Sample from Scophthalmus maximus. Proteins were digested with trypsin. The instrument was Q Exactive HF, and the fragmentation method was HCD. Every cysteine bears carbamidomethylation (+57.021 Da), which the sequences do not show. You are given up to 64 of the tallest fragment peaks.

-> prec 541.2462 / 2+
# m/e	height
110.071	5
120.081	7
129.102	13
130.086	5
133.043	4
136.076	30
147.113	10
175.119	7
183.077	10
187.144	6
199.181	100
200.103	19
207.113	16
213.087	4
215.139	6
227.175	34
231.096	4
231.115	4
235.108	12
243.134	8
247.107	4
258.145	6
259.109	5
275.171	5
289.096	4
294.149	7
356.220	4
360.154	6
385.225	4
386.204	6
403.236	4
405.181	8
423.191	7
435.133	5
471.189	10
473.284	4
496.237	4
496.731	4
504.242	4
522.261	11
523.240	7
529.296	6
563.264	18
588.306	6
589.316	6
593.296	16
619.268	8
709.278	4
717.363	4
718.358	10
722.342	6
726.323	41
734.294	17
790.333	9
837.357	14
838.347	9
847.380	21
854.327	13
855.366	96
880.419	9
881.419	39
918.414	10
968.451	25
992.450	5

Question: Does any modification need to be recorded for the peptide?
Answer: No, none.

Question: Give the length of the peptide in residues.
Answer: 9 amino acid residues.

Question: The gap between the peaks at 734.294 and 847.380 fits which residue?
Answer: A difference of 113.086 is observed; it matches leucine or isoleucine (L/I), residue mass 113.084.

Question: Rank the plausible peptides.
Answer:
- YALDDAEER (0.99)

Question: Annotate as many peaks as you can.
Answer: {"immonium Y": 136.076, "y7+": 847.380, "y6+": 734.294, "a2+": 207.113, "b2+": 235.108, "y8+": 918.414, "y5+": 619.268, "y1+": 175.119, "y4+": 504.242}
Probably co-isolated: LLEYCQQK (2+, m/z 541.27): y1+ 147.113, b2+ 227.175, y2+ 275.171, b3+ 356.220, y4+ 563.264, y5+ 726.323, y6+ 855.366, y7+ 968.451